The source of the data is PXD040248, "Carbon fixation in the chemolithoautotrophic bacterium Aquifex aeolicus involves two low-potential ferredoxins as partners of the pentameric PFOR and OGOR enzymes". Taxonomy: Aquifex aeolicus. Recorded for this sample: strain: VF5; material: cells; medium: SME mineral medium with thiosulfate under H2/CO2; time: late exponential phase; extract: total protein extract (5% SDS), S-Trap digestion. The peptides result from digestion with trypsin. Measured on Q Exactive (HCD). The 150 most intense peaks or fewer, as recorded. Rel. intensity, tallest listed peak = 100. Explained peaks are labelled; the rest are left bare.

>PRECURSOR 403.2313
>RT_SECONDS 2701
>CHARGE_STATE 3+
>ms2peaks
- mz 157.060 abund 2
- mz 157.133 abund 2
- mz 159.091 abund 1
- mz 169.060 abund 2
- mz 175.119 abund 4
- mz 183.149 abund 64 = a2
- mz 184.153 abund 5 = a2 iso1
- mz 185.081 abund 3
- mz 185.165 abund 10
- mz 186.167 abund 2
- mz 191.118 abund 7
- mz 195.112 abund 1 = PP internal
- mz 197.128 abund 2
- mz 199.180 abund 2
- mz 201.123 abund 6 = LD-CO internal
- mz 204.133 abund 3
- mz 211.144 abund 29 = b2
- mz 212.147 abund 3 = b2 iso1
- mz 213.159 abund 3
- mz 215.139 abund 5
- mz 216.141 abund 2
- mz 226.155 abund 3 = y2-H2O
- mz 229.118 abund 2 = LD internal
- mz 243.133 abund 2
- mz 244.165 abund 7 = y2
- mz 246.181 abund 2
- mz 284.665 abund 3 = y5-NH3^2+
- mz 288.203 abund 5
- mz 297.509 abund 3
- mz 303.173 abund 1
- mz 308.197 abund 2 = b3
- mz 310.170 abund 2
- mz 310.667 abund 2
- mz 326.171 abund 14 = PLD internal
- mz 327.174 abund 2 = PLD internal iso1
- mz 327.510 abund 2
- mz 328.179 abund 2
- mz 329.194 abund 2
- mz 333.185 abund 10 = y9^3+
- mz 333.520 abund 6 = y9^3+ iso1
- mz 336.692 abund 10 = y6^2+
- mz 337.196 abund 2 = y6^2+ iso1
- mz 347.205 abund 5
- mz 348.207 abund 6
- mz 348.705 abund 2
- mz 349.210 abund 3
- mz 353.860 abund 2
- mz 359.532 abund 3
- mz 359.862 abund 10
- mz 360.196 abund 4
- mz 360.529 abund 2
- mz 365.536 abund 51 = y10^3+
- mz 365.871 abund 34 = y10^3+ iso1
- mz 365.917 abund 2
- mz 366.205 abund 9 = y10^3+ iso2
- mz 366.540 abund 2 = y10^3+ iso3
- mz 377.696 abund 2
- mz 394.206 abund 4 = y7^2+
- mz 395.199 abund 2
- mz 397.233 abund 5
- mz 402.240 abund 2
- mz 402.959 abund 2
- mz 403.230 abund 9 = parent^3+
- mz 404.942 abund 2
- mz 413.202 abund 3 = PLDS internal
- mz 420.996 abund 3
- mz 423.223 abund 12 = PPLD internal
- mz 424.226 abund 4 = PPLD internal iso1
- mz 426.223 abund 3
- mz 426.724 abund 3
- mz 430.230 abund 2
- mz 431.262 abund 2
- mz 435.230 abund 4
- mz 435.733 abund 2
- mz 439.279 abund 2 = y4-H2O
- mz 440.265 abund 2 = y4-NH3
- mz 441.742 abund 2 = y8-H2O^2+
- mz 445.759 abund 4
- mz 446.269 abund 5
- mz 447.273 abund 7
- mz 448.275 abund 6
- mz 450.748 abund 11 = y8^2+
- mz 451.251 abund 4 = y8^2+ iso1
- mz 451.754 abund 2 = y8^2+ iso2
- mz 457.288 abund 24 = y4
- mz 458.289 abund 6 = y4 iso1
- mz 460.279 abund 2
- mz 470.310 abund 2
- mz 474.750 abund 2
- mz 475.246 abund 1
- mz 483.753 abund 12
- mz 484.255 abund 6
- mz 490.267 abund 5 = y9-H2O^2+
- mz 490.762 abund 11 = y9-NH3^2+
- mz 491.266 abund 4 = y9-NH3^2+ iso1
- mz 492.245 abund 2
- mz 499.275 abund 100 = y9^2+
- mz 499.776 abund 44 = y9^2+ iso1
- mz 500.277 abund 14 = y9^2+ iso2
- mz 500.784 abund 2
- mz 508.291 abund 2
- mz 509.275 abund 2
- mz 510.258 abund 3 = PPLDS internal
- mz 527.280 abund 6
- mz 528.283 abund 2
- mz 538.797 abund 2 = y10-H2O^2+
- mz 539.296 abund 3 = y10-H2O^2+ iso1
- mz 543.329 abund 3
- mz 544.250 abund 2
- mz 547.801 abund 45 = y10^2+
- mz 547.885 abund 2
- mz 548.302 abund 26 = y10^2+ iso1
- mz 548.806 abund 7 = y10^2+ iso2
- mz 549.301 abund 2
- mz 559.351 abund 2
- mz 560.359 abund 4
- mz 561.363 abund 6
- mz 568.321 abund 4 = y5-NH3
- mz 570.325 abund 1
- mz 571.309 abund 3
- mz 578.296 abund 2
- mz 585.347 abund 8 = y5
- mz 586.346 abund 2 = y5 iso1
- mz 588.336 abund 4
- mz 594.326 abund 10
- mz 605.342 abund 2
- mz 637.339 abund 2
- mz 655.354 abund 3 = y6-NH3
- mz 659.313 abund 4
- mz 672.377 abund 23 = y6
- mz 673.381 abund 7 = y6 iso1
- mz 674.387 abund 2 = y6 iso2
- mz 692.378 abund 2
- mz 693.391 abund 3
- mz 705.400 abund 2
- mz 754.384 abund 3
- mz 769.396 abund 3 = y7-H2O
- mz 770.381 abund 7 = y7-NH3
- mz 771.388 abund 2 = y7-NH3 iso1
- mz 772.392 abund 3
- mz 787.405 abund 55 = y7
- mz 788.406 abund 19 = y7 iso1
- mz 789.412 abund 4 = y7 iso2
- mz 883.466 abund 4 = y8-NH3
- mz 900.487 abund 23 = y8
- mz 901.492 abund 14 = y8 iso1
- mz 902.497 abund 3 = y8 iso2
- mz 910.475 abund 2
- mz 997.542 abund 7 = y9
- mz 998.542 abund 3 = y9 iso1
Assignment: IPPLDSQGRPK
ID confidence: very strong, 99%
Calculated mass: 1206.6721 Da | Matched intensity: 75% | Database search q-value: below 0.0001 | Taxon: Aquifex aeolicus | Observed mass: 1206.672 Da